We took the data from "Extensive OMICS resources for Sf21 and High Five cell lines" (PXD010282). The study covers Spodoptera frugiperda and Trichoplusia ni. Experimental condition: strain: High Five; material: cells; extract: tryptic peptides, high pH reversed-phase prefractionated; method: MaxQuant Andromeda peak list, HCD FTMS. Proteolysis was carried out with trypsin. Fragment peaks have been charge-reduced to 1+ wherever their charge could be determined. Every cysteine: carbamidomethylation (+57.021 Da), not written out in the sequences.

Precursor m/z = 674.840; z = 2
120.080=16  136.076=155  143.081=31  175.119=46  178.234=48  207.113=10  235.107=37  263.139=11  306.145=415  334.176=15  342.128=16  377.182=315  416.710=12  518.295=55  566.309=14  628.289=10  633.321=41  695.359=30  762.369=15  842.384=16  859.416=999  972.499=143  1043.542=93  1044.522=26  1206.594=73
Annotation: 859.42 is y(7) | 306.15 is b(2) | 377.18 is b(3) | 136.08 is imm Y | 972.50 is y(8) | 1043.54 is y(9) | 1206.59 is y(10) | 518.30 is y(4) | 175.12 is y(1) | 633.32 is y(5) | 235.11 is int(YA) | 143.08 is b(1) | 842.38 is y(7)-NH3 | 342.13 is int(PED) | 762.37 is y(6) | 207.11 is int(YA-CO)
Possible peptides: {"[+43.0058]-VYALPEDITER": "85%"}
Mods: carbamylation on the N-terminus
Bond coverage: 8 of 10
Measured neutral mass: 1347.665 Da